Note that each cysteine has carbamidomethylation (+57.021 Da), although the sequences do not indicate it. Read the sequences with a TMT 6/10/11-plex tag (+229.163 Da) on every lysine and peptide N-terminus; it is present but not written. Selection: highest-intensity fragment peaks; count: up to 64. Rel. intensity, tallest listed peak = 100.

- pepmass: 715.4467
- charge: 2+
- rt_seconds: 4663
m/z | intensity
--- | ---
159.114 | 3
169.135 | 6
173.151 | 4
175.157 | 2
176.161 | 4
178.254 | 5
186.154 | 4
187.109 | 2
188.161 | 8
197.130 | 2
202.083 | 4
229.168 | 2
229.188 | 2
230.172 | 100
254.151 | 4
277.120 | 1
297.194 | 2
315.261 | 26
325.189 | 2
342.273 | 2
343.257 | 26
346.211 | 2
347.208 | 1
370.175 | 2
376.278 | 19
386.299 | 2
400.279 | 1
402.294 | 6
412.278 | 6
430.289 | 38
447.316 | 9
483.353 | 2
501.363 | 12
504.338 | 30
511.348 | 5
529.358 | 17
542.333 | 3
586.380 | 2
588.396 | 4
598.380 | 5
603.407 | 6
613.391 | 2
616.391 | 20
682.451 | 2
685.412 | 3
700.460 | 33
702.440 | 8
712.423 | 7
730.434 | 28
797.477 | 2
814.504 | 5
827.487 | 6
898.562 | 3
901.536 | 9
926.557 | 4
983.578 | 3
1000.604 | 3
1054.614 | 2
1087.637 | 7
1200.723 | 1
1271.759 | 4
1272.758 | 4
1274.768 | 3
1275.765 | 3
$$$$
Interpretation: ISVSNPVGAK (99%)
Modified residues: only the fixed ones | Formula: C58[13C]8H114N14[15N]2O18 | Mass error: +5.8 ppm | Source protein: ABC transporter substrate-binding protein (Dhaf_1947, B8FR72) | Location: 121-130 | Protein's organism: Desulfitobacterium hafniense | Measured neutral mass: 1428.879 Da
Peaks accounted for:
- 159.11: internal SV-28
- 169.14: internal PV-28
- 187.11: internal SV
- 197.13: internal PV
- 202.08: internal SN
- 230.17: cleaved tag
- 254.15: internal PVG
- 315.26: a1
- 325.19: internal PVGA
- 343.26: b1
- 376.28: y1
- 402.29: a2
- 412.28: b2-18
- 430.29: b2
- 447.32: y2
- 501.36: a3
- 504.34: y3
- 511.35: b3-18
- 529.36: b3
- 586.38: y4-17
- 588.40: a4
- 598.38: b4-18
- 603.41: y4
- 616.39: b4
- 700.46: y5
- 702.44: a5
- 712.42: b5-18
- 730.43: b5
- 797.48: y6-17
- 814.50: y6
- 827.49: b6
- 898.56: a7
- 901.54: y7
- 926.56: b7
- 983.58: b8
- 1000.60: y8
- 1054.61: b9
- 1087.64: y9

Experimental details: This sample is of Desulfitobacterium hafniense DCB-2 origin. Desulfitobacterium hafniense strain DCB-2 was grown in six conditions (pyruvate fermentation and five respiratory combinations of electron donors: pyruvate, lactate, H2; and acceptors: fumarate, the organohalide 3-chloro-4-hydroxyphenylacetate) to identify proteins linked to each energy metabolism. Triplicate cultures (18 samples) were split over two TMT10plex sets with a pooled bridge channel, each set fractionated into 12 OFF-Gel fractions. Sample details: strain: DCB-2; material: cells; extract: OFF-Gel peptide fraction; fraction: 12. For digestion, trypsin was used. For these measurements the instrument was Orbitrap Fusion Lumos and fragmentation was done by HCD.